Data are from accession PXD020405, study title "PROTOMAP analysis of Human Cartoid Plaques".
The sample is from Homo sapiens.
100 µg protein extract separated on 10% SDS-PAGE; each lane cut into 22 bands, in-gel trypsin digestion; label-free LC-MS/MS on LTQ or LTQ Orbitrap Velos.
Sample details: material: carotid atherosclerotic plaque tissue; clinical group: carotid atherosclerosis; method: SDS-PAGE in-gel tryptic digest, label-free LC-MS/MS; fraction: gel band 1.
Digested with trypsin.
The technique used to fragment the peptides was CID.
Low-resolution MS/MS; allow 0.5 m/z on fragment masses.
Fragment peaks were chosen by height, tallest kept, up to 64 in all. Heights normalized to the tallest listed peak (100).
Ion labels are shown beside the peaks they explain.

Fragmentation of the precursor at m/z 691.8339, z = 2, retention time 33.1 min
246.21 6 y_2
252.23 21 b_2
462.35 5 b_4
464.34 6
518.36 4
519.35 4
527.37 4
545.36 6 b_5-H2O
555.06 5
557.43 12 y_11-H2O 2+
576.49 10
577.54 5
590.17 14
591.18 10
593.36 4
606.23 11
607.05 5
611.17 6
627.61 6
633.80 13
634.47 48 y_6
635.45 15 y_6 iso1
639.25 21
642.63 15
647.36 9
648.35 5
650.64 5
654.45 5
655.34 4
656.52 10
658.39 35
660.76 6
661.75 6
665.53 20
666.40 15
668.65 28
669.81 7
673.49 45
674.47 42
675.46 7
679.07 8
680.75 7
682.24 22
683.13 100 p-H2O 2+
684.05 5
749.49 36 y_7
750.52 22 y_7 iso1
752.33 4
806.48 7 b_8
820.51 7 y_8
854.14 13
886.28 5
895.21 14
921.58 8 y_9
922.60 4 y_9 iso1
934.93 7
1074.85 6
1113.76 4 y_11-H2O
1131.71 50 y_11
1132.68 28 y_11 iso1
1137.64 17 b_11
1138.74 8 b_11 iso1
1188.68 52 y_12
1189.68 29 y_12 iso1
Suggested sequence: H(+57.02)GPLTADGTTEAR, probability 0.65; (+57.02)-HGPLTADGTTEAR, probability 0.25
These differ only in where the modification sits.
Taxon: Homo sapiens
Precursor neutral mass: 1381.653 Da